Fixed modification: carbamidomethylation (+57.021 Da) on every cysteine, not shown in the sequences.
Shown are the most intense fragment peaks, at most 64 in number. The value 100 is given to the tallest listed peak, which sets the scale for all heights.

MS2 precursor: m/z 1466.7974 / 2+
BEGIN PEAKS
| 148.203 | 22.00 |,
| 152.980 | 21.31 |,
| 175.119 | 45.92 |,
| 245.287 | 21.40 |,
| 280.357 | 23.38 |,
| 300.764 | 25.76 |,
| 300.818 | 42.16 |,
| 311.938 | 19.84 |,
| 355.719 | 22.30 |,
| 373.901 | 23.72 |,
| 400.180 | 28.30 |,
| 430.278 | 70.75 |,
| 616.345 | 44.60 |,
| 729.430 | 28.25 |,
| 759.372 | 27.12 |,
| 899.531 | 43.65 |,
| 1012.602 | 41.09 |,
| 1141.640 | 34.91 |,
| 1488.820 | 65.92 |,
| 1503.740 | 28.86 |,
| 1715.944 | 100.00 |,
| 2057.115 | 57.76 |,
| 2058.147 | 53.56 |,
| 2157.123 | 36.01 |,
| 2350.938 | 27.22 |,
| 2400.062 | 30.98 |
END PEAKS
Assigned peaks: y1 at 175.119 | y4 at 430.278 | y6 at 616.345 | y7 at 729.430 | y9 at 899.531 | y10 at 1012.602 | y11 at 1141.640 | y14 at 1488.820 | y17 at 1715.944 | y20 at 2057.115 | b5-H2O at 400.180 | b8-H2O at 759.372
Candidate sequences: {"SGSSVVLM(ox)VNNLGGLSFLELGIIADAAIR": "90%"}
Mods: oxidation on M8 | Calculated monoisotopic mass: 2931.5739 Da | Explained intensity: 60% | Cleavages seen: 10 of 28 | Protein: Triokinase/FMN cyclase (Tkfc, Q4KLZ6) | Position in protein: 258-286 | Measured neutral mass: 2931.580 Da | Residues whose order the peaks leave open: S1-V9, N10-L12, G13-L15, S16-L18, G21-I22, A24-D25, A26-I28

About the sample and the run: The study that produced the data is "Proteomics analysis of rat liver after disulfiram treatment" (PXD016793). Taxonomy: Rattus norvegicus. Conditions of this sample: strain: Sprague-Dawley; material: liver; treatment: none (standard diet alone); dose: 0 mg/kg body weight; medium: standard diet; time: 12 weeks. The sample was digested using trypsin. Mass spectrometer: Q Exactive. Fragmentation method: HCD.